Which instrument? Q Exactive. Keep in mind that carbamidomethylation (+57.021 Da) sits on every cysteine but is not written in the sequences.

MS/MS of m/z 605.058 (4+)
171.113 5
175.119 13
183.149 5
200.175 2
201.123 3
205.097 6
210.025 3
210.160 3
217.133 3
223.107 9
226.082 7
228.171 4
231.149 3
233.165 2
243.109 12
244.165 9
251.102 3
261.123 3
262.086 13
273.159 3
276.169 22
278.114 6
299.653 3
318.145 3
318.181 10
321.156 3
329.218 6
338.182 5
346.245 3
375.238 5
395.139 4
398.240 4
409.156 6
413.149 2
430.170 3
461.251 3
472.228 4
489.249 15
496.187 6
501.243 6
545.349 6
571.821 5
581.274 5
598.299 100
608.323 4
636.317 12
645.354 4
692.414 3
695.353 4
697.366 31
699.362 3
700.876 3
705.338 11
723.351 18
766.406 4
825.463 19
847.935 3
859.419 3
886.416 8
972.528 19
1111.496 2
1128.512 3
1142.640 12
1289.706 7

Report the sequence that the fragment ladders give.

Precursor m/z 605.058, charge 4+, neutral mass 2416.203 Da.

With water plus a proton (19.018) as the starting point, the y ladder from the C-terminus reads:
y1 175.119: +156.101 = R
y2 338.182: +163.063 = Y
y3 501.243: +163.061 = Y
y4 598.299: +97.056 = P
y5 697.366: +99.067 = V
y6 825.463: +128.097 = K
y7 972.528: +147.065 = F
y9 1142.640: +170.112 = possibly A + V, or G + L/I (order not shown)
y10 1289.706: +147.066 = F
Last y -> MH+ (whole peptide): 1127.50 = an open gap

b series, N-terminal end first, starting from the mass of a proton (1.007):
b2 228.171: +227.164 = possibly K + V (order not shown)
b3 329.218: +101.047 = T
b4 489.249: +160.031 = C(+57.02)
b5 636.317: +147.068 = F
b6 723.351: +87.034 = S
b7 886.416: +163.065 = Y
b9 1128.512: +242.096 = possibly N + Q (order not shown)

Sequence with mass gaps: {227.164}TCFSY{242.096}F{170.112}FKVPYYR.

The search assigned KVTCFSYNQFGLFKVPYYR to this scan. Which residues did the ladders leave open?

KV weighs 227.163, for the gap of 227.164.
NQ weighs 242.102, for the gap of 242.096.
GL weighs 170.106, for the gap of 170.112.
The whole peptide comes to 2416.204 Da, against 2416.203 measured.

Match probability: 99%
Peak labels:
  175.12 y1
  338.18 y2
  501.24 y3
  598.30 y4
  299.65 y4++
  697.37 y5
  825.46 y6
  972.53 y7
  1142.64 y9
  571.82 y9++
  1289.71 y10
  645.35 y10++
  766.41 y12++
  847.94 y13++
  228.17 b2
  329.22 b3
  489.25 b4
  636.32 b5
  723.35 b6
  886.42 b7
  1128.51 b9
  321.16 y2-NH3
  581.27 y4-NH3
  700.88 y11-NH3++
  210.16 b2-H2O
  472.23 b4-NH3
  705.34 b6-H2O
  1111.50 b9-NH3
  200.18 a2
  461.25 a4
  608.32 a5
  695.35 a6
  171.11 GL internal
  201.12 VT internal
  205.10 FG internal
  223.11 SY-CO internal
  243.11 NQ internal
  251.10 SY internal
  261.12 PY internal
  262.09 TC internal
  276.17 FK internal
  278.11 YN internal
  318.18 FGL internal
  375.24 FKV internal
  395.14 CFS internal
  409.16 TCF internal
  496.19 TCFS internal